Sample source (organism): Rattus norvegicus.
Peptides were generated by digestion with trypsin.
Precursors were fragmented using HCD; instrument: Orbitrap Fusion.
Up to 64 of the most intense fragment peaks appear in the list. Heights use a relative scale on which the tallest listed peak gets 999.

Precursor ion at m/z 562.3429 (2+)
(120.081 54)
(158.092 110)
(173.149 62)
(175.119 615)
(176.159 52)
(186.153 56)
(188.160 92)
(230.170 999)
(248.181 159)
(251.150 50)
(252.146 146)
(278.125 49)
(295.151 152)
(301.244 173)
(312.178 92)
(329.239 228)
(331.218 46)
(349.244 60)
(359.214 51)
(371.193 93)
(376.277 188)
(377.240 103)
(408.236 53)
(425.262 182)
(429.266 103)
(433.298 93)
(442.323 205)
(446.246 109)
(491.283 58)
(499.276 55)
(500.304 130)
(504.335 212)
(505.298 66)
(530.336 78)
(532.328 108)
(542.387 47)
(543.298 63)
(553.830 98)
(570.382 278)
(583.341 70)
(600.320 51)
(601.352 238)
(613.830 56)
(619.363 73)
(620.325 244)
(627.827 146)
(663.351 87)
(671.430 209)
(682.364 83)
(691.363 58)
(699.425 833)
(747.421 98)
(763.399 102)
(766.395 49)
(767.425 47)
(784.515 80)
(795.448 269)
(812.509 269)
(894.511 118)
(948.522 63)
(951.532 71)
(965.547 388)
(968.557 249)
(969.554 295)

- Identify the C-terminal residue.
  The residue is arginine (R).

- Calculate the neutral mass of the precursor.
  Multiplying (m/z − 1.00728) by 2 gives a neutral mass of 1122.671 Da.

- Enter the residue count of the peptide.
  Its length is 7 residues.

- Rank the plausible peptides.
  [+229.1629]-VLQEIHR
Confidence in the match: 0.99

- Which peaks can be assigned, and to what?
  158.092 → y1-NH3
175.119 → y1
230.170 → whole tag
295.151 → y2-NH3
301.244 → a1
312.178 → y2
329.239 → b1
371.193 → int(LQE)
408.236 → y3-NH3
425.262 → y3
442.323 → b2
542.387 → a3
553.830 → precursor-NH3++
570.382 → b3
671.430 → a4
682.364 → y5
699.425 → b4
784.515 → a5
795.448 → y6
812.509 → b5

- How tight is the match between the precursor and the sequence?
  From the calculated m/z, 562.3429, an error of 0.0 ppm follows.